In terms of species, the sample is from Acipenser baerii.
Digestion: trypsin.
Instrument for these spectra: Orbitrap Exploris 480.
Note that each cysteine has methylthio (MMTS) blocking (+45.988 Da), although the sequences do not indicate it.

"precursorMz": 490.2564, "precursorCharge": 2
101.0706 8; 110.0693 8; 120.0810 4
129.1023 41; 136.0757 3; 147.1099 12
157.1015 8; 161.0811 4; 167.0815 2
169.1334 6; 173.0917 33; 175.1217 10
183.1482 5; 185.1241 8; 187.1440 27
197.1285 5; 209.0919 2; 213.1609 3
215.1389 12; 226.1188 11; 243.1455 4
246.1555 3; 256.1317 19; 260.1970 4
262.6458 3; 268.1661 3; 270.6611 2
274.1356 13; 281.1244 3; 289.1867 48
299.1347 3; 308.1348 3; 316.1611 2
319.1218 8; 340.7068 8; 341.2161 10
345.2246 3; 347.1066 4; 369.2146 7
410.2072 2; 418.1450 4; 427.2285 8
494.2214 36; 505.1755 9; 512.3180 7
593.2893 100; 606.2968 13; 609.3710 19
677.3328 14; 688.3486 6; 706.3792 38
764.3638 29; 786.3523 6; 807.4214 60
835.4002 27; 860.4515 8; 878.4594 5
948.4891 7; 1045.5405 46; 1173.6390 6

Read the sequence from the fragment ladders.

Precursor m/z 490.2564 at 2+ works out to 978.498 Da neutral mass.

y ladder, starting at 19.018 for water plus a proton, read from the C-terminus:
y1 175.1217: +156.1039 = R
y2 246.1555: +71.0338 = A
y3 345.2246: +99.0691 = V
y4 494.2214: +148.9968 = C(+45.99)
y5 593.2893: +99.0679 = V
y6 706.3792: +113.0899 = L/I
y7 807.4214: +101.0422 = T
y8 878.4594: +71.0380 = A
From the final y ion to the full peptide (MH+): 101.05 = T

The peptide comes out as TATIVCVAR, calculated mass 978.499 Da. Note that the steps do not separate L from I.

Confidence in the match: 99%
Labelled peaks: 173.0917 b2; 175.1217 y1; 187.1440 int TI-CO; 197.1285 int TI-H2O; 213.1609 int IV; 215.1389 int TI; 246.1555 y2; 256.1317 b3-H2O; 345.2246 y3; 369.2146 b4-H2O; 494.2214 y4; 593.2893 y5; 706.3792 y6; 807.4214 y7; 860.4515 y8-H2O; 878.4594 y8